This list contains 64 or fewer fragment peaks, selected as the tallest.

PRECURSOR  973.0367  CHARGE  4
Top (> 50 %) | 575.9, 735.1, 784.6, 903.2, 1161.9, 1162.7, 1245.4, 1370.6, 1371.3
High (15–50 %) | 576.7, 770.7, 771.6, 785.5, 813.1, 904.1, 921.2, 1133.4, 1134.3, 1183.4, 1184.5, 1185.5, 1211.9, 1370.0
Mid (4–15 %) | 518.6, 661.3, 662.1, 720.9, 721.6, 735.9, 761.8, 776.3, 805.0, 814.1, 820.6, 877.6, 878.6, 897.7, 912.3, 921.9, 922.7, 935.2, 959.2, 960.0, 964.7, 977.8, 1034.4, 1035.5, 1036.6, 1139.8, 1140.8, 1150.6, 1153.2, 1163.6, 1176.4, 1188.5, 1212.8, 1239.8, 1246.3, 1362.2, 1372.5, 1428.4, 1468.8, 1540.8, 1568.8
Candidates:
  (tmt)-VK(tmt)GYEN(deam)GNFVGPTIISNVK(tmt)PSMTC(nem)YK(tmt), probability 90%
Modified residues: a TMT 6/10/11-plex tag on the N-terminus, a TMT 6/10/11-plex tag on K2, deamidation on N6, a TMT 6/10/11-plex tag on K19, N-ethylmaleimide on C24 and a TMT 6/10/11-plex tag on K26
Chemical formula: C165[13C]16H286N36[15N]4O49S2
Matched intensity: 50%
From protein: Methylmalonate-semialdehyde/malonate-semialdehyde dehydrogenase [acylating], mitochondrial (Aldh6a1, Q9EQ20)
Location: 390-415
Protein's organism: Mus musculus
Residues the ladder does not order: V1-E5, G7-N8, P12-T13, P20-K26
What each peak is: {"518.6": "b5 2+", "575.9": "b6 2+", "661.3": "b8 2+", "735.1": "b9 2+", "784.6": "b10 2+", "813.1": "b11 2+", "820.6": "y9 2+", "877.6": "y10 2+", "903.2": "b19 3+ or b13-H2O 2+", "912.3": "b13 2+", "921.2": "y11 2+", "977.8": "y12 2+", "1034.4": "y13 2+", "1035.5": "b5", "1036.6": "b5 isotope", "1133.4": "y15 2+", "1150.6": "b6", "1161.9": "y16 2+", "1183.4": "y7", "1370.6": "y20 2+", "1468.8": "b9", "1540.8": "y8"}

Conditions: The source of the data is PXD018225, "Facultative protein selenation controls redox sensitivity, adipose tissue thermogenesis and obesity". The sample derives from Mus musculus. The proteins were cleaved with trypsin. Fragment spectra were generated by CID and measured on LTQ Orbitrap Velos. Fragment masses are of low resolution, good to about 0.5 m/z.